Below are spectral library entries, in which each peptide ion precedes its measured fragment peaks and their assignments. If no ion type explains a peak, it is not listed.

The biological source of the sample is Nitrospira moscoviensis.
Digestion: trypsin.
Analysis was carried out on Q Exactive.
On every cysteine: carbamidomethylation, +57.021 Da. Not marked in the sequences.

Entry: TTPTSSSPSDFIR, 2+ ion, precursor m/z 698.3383
120.081	5	imm F
171.112	73	int. TP-CO
175.107	34	a2
175.119	20	y1
181.096	27	int. TP-H2O
185.091	5	b2-H2O
199.107	67	int. TP
203.102	20	b2
268.128	31	int. PTS-H2O
286.140	11	int. PTS
367.692	6	y6^2+
373.168	6	int. PTSS
435.269	30	y3
597.290	23	y11^2+
717.350	5	y6-NH3
734.380	83	y6
821.412	39	y7
908.443	41	y8
977.462	9	y9-H2O
995.473	100	y9
1078.503	6	y10-H2O
1096.521	56	y10
1193.575	37	y11
Match confidence: 99%

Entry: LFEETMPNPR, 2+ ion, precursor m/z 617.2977
86.097	81	imm L/I
87.055	2	imm N
102.055	6	imm E
104.053	4	imm M
112.087	3	imm R-NH3
120.080	100	imm F
175.119	8	y1
212.102	6	int. PN
213.086	4	int. ET-H2O
231.094	6	int. ET
233.163	94	a2
241.080	6	int. EE-H2O
249.122	13	int. FE-CO
255.143	21	y2-NH3
259.090	7	int. EE
261.158	34	b2
272.170	19	y2
277.116	16	int. FE
342.127	10	int. EET-H2O
360.138	4	int. EET
369.185	5	y3-NH3
386.214	3	y3
390.198	4	b3
406.157	5	int. FEE
466.239	9	y4-NH3
483.265	69	y4
507.204	2	int. FEET
597.281	2	y5-NH3
614.302	20	y5
715.352	40	y6
826.383	6	y7-H2O
827.374	3	y7-NH3
844.393	33	y7
955.418	8	y8-H2O
956.410	5	y8-NH3
973.435	57	y8
1120.501	8	y9
Match confidence: 99%